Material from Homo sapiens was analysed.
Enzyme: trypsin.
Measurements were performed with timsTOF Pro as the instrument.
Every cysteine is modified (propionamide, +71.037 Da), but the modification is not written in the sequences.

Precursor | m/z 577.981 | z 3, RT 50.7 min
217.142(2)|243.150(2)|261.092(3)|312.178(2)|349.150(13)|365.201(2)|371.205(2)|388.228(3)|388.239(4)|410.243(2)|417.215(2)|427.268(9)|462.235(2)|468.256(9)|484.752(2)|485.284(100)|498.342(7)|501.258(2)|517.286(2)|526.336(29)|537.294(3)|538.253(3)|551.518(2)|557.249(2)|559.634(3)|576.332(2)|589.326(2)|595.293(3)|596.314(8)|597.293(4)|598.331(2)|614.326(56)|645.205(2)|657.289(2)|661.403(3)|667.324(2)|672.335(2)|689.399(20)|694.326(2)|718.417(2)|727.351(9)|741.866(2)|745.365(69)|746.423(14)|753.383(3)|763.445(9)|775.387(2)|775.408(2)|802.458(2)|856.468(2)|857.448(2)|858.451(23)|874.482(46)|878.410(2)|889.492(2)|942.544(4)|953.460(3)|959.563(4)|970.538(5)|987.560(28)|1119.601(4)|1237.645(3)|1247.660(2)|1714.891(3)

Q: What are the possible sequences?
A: KGQLVYGQLMEPVNR (0.99)

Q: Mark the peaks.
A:
  261.092 internal ME
  349.150 internal YGQ
  365.201 b7-NH3^2
  371.205 y3-NH3
  388.228 y3
  410.243 b4-NH3
  427.268 b4
  462.235 internal YGQL
  468.256 y4-NH3
  484.752 y8-H2O^2
  485.284 y4
  498.342 a5
  526.336 b5
  595.293 y10-NH3^2
  596.314 y5-H2O
  597.293 y5-NH3
  614.326 y5
  661.403 a6
  689.399 b6
  727.351 y6-H2O
  745.365 y6
  746.423 b7
  856.468 b8-H2O
  857.448 b8-NH3
  858.451 y7
  874.482 b8
  959.563 a9
  970.538 b9-NH3
  987.560 b9
  1247.660 b11

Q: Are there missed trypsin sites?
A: The sequence shows 1: after K1.

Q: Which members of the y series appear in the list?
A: y3, y4, y5, y6 and y7.

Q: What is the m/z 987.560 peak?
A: The ion b9 accounts for m/z 987.560: the first 9 residues (KGQLVYGQL), charge 1+.